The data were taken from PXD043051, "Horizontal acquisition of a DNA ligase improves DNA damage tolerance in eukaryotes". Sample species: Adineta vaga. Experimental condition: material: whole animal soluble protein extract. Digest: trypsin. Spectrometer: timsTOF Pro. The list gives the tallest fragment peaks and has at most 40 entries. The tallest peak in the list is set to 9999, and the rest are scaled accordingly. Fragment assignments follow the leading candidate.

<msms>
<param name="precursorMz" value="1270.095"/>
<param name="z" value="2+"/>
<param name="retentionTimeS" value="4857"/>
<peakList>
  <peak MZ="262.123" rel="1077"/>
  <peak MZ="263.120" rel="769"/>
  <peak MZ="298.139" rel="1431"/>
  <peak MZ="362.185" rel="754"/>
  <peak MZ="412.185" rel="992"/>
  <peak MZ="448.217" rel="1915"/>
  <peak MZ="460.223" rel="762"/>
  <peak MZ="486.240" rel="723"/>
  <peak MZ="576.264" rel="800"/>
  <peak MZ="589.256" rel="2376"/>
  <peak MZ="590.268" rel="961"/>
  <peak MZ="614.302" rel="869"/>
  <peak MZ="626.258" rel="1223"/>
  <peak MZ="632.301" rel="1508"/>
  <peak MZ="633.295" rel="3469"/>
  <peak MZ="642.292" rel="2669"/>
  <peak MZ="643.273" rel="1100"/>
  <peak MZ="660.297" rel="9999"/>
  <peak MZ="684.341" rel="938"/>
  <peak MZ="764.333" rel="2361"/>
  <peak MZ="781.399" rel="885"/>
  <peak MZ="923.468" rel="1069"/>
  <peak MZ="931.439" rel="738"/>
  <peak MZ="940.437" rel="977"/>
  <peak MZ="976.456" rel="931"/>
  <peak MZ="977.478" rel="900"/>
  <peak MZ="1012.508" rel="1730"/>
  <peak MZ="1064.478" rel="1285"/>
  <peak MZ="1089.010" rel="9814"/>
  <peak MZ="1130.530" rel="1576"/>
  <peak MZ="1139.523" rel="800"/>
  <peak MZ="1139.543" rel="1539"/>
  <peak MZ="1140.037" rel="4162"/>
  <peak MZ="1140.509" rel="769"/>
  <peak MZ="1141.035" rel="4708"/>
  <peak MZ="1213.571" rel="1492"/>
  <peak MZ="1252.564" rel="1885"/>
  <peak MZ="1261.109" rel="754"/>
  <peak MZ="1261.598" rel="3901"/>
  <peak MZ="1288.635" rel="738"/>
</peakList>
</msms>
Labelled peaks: b2 (262.123), internal-PEA (298.139), y4 (448.217), b4 (460.223), y5 (576.264), b5 (589.256), a6 (632.301), y6 (633.295), b6-18 (642.292), b6-17 (643.273), b6 (660.297), y7 (764.333), b9-18 (923.468), y18-18^2+ (931.439), y18^2+ (940.437), b10 (1012.508), y21^2+ (1089.010), y22-18^2+ (1130.530), y22^2+ (1139.543), prec-18^2+ (1261.109), prec-17^2+ (1261.598), b12 (1288.635)
Call: NFTPEAPAIAEFSTGEIMGQSADR
Chance of being right: 0.90
Other possibilities: none close
Chemical formula: C109H167N29O39S; Share of listed intensity explained: 68%; Order not fixed by the main ion series: N1-F2, P7-A10, E11-F12, S13-I17, S21-R24